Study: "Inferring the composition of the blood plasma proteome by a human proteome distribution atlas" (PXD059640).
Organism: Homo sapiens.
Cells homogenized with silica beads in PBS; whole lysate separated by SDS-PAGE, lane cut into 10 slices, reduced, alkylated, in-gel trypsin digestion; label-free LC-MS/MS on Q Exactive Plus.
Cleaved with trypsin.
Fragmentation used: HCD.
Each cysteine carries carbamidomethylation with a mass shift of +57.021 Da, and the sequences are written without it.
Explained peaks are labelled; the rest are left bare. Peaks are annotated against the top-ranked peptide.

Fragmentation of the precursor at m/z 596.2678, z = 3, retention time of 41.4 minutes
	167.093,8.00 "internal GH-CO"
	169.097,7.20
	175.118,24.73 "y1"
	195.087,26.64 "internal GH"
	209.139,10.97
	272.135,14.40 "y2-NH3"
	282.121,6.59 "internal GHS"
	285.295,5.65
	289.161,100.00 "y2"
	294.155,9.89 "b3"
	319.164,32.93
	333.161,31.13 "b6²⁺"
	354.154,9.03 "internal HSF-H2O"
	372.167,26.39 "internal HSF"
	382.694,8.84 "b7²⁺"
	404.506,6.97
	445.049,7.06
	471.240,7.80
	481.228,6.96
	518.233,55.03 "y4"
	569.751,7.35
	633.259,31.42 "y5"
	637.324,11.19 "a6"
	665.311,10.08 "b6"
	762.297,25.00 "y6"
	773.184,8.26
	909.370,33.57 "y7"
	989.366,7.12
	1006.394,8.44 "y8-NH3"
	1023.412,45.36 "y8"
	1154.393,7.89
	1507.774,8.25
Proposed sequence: VGHSFHVNFEDNDNR [near certain]
Modified residues: none; Molecular formula: C76H107N25O26; Theoretical neutral mass: 1785.7819 Da; Share of listed intensity explained: 80%; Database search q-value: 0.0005; Source protein: Carbonic anhydrase 1 (CA1, P00915); Protein's organism: Homo sapiens; Observed mass: 1785.782 Da; Order not shown by the fragments: V1-H3, S4-H6, N12-D13